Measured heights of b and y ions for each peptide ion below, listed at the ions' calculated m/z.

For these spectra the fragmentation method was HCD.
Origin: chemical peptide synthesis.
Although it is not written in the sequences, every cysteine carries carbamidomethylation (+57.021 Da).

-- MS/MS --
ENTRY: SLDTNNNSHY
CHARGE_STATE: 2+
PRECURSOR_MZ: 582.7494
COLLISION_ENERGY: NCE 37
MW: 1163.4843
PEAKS
182.081 <10> <y1>
201.123 <82> <b2>
316.150 <23> <b3>
319.140 <100> <y2>
406.172 <33> <y3>
417.198 <4> <b4>
520.215 <25> <y4>
539.233 <3> <y9++>
634.258 <24> <y5>
748.301 <31> <y6>
849.349 <36> <y7>
964.375 <67> <y8>

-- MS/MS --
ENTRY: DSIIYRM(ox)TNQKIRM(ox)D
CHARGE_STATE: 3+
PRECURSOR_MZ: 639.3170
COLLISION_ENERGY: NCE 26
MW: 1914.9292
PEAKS
203.066 <22> <b2>
281.080 <3> <y2>
316.150 <41> <b3>
339.684 <5> <y5++>
403.713 <4> <y6++>
429.234 <18> <b4>
437.181 <12> <y3>
460.735 <5> <y7++>
511.258 <2> <y8++>
550.265 <32> <y4>
619.795 <8> <b10++>
662.827 <18> <y10++>
678.360 <21> <y5>
740.385 <6> <b12++>
744.358 <85> <y11++>
800.900 <100> <y12++>
806.419 <9> <y6>
818.435 <5> <b13++>
857.442 <21> <y13++>
895.434 <2> <b7>
920.462 <4> <y7>
1110.525 <5> <b9>
1238.583 <2> <b10>

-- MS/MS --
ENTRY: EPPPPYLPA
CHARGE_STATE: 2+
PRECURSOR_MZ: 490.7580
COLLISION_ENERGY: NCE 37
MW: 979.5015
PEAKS
187.108 <100> <y2>
227.103 <3> <b2>
300.192 <2> <y3>
324.155 <2> <b3>
421.208 <1> <b4>
657.361 <3> <y6>
681.324 <3> <b6>
754.413 <1> <y7>
794.408 <2> <b7>